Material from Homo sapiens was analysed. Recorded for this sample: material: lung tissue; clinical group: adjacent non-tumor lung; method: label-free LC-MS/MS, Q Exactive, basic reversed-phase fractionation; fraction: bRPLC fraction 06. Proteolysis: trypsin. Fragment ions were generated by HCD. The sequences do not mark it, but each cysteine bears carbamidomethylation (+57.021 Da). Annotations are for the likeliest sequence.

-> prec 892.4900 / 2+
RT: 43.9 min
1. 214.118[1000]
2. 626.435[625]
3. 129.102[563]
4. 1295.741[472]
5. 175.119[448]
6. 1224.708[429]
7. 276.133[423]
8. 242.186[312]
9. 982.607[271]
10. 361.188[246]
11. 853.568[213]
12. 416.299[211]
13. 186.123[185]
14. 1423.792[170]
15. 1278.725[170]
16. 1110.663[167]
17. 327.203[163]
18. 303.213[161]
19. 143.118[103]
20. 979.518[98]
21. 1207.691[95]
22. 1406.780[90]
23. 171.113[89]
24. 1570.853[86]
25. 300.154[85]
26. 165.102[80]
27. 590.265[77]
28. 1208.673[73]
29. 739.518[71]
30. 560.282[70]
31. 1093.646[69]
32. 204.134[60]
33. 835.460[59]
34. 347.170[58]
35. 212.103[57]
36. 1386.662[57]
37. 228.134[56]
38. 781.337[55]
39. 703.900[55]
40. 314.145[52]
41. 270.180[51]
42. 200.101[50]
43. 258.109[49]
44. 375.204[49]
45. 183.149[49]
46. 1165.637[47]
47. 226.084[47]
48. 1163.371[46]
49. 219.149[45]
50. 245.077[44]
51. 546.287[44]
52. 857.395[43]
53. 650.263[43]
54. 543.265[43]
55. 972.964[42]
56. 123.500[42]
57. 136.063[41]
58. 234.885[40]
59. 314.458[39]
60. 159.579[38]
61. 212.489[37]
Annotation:
| m/z | ion |
|---|---|
| 175.12 | y1 |
| 303.21 | y2 |
| 416.30 | y3 |
| 626.44 | y5 |
| 739.52 | y6 |
| 853.57 | y7 |
| 982.61 | y8 |
| 1110.66 | y9 |
| 1224.71 | y10 |
| 1295.74 | y11 |
| 1423.79 | y12 |
| 1570.85 | y13 |
| 214.12 | b2 |
| 361.19 | b3 |
| 560.28 | b5 |
| 1093.65 | y9-NH3 |
| 1207.69 | y10-NH3 |
| 1278.73 | y11-NH3 |
| 1406.78 | y12-NH3 |
| 703.90 | y12-NH3++ |
| 186.12 | a2 |
| 200.10 | QA internal |
| 228.13 | NL internal |
| 242.19 | LK internal |
| 258.11 | QE internal |
| 276.13 | FQ internal |
| 314.15 | QAN internal |
| 347.17 | FQA internal |
| 375.20 | VFQ internal |
Possible identities:
- [+43.0058]-AVFQANQENLPILKR [90%]
Chemical formula: C79H130N24O23
Calculated mass: 1782.9741 Da
Backbone bonds with an ion: 12 of 14
Taxon: Homo sapiens
Measured neutral mass: 1782.965 Da
Order taken from the database: A1-V2, P11-I12